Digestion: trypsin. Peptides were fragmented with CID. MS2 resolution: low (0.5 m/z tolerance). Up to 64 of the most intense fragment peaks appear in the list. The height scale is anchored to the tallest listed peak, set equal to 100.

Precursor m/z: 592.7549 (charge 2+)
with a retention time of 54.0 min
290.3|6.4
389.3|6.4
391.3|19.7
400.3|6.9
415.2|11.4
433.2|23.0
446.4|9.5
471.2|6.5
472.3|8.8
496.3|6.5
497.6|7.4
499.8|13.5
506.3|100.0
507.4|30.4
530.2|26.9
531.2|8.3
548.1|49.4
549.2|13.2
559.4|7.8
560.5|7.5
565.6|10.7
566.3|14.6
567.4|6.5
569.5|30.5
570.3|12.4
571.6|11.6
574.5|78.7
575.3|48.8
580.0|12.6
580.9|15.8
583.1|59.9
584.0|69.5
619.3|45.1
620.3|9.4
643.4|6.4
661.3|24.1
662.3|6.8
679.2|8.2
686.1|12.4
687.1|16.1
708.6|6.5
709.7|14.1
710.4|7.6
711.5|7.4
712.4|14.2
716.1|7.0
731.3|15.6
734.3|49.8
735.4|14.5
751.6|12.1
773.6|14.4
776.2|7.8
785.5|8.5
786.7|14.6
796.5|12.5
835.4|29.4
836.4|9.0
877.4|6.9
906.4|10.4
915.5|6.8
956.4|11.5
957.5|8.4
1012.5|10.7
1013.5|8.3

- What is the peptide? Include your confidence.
  1) EGYTDLDTDR - 0.99

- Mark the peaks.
  290.3 → y2
391.3 → y3
506.3 → y4
619.3 → y5
734.3 → y6
835.4 → y7
499.8 → y8++
566.3 → b5
679.2 → b6
433.2 → b4-H2O
661.3 → b6-H2O
877.4 → b8-H2O
584.0 → precursor-H2O++
507.4 → y4 13C
567.4 → b5 13C
620.3 → y5 13C
662.3 → b6-H2O 13C
735.4 → y6 13C
836.4 → y7 13C

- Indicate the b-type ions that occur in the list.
  b5 and b6.

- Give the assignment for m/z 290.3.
  The ion y2 gives the peak at m/z 290.3; it corresponds to the last 2 residues (DR), charge 1+.

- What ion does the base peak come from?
  At m/z 506.3 the ion is y4, which denotes the last 4 residues (DTDR), charge 1+.